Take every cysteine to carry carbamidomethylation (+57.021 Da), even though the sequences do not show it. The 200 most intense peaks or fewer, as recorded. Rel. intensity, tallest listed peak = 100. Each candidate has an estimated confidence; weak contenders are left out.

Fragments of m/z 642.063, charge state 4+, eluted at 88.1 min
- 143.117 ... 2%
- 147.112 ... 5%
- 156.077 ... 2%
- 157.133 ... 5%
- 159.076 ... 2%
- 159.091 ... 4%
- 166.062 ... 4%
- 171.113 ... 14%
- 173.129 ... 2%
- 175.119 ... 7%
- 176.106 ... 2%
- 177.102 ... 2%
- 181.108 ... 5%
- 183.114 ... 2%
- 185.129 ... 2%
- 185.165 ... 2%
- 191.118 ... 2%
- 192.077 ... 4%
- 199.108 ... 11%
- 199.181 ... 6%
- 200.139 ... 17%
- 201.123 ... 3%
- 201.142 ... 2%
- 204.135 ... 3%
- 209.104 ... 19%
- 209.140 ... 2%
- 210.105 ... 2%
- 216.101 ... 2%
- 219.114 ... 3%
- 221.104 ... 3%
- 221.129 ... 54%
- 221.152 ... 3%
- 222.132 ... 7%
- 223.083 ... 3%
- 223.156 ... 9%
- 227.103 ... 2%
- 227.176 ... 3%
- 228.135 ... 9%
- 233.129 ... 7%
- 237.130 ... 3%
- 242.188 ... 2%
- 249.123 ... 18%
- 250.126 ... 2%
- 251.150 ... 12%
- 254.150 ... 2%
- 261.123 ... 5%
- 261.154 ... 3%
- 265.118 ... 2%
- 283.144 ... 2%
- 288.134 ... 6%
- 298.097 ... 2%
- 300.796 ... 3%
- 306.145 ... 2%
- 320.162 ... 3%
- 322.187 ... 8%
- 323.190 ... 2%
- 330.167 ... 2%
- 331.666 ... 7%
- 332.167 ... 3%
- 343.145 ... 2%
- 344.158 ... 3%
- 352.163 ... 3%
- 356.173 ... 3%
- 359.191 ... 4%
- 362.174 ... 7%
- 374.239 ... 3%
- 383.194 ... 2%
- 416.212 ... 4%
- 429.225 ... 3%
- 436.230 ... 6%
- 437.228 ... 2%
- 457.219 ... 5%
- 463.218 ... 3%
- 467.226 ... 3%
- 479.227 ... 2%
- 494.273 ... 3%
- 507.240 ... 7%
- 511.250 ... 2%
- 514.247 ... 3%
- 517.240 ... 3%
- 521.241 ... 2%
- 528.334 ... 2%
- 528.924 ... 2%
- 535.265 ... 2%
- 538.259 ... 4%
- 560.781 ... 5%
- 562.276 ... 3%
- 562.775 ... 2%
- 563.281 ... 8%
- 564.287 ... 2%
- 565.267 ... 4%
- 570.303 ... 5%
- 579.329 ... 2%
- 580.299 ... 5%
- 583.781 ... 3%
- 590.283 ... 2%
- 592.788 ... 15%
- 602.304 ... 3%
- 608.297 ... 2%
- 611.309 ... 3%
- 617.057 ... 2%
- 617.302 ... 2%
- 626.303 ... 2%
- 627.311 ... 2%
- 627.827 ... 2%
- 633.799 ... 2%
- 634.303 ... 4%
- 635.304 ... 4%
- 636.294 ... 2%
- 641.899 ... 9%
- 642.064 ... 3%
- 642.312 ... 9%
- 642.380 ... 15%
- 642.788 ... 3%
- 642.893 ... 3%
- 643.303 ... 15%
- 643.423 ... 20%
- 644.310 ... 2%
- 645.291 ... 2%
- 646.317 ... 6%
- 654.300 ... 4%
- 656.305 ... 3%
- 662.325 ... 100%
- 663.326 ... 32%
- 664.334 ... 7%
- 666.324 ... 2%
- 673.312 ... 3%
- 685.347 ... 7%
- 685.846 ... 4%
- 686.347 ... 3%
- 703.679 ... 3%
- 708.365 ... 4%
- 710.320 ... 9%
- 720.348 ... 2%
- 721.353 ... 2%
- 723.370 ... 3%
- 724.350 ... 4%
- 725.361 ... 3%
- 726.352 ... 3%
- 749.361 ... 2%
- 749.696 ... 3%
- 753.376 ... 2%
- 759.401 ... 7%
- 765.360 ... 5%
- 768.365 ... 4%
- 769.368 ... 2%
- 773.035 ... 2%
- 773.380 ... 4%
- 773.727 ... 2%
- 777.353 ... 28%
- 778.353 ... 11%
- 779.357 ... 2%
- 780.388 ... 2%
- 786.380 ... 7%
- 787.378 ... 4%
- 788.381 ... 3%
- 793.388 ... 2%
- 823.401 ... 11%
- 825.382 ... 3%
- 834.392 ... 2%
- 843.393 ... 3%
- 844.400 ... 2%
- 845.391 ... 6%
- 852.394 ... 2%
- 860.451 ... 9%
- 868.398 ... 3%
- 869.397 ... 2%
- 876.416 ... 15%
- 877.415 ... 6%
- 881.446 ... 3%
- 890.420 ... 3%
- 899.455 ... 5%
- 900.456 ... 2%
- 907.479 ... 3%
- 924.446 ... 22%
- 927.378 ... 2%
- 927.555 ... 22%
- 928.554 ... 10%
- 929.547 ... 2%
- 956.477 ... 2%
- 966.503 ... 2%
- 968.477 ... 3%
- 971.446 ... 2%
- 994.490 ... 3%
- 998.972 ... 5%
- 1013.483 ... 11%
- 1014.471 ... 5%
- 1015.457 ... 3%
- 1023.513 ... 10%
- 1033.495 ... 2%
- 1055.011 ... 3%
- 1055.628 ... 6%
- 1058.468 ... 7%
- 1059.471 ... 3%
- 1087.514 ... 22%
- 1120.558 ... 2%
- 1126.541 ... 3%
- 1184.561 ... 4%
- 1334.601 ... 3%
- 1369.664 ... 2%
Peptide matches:
#1 TFAHLSELHCDKLHVDPENFR (prob. 0.99)
Calculated monoisotopic mass: 2564.2230 Da | Intensity explained: 49% | Backbone bonds with an ion: 18 of 20 | Neutral mass: 2564.223 Da | Cleavage: one end was not made by the enzyme | Residues the ladder does not order: T1-F2, S6-E7
Explained peaks: 175.119 y1, 322.187 y2, 436.230 y3, 565.267 y4, 283.144 y4++, 662.325 y5, 331.666 y5++, 777.353 y6, 876.416 y7, 1013.483 y8, 507.240 y8++, 627.827 y10++, 1369.664 y11, 685.347 y11++, 765.360 y12++, 890.420 y14++, 1055.011 y17++, 703.679 y17+++, 749.361 y18+++, 562.276 y18++++, 773.035 y19+++, 249.123 b2, 320.162 b3, 457.219 b4, 570.303 b5, 786.380 b7, 899.455 b8, 720.348 b12++, 635.304 b16+++, 645.291 y5-NH3, 825.382 y13-NH3++, 768.365 b7-H2O, 881.446 b8-H2O, 221.129 a2, 429.225 a4, 642.064 parent++++, 173.129 int LS-CO, 181.108 int AH-CO, 183.114 int LS-H2O, 191.118 int FA-CO, 199.108 int PE-CO, 201.123 int LS, 209.104 int AH, 219.114 int FA, 223.156 int HL-CO, 227.103 int PE, 242.188 int KL, 251.150 int HL, 298.097 int HC, 330.167 int LSE, 352.163 int HVD, 356.173 int FAH, 467.226 int HLSE, 494.273 int DKLH, 517.240 int CDKL, 210.105 int AH isotope, 222.132 a2 isotope, 250.126 b2 isotope, 323.190 y2 isotope, 332.167 y5++ isotope, 642.312 parent++++ isotope, 663.326 y5 isotope, 664.334 y5 2nd isotope, 685.846 y11++ isotope, 686.347 y11++ 2nd isotope, 749.696 y18+++ isotope, 769.368 b7-H2O isotope, 778.353 y6 isotope, 779.357 y6 2nd isotope, 787.378 b7 isotope, 788.381 b7 2nd isotope, 877.415 y7 isotope, 900.456 b8 isotope

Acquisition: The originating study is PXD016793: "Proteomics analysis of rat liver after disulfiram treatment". The biological source of the sample is Rattus norvegicus. Protease for the digest: trypsin. Fragmentation was carried out by HCD, with Q Exactive as the instrument.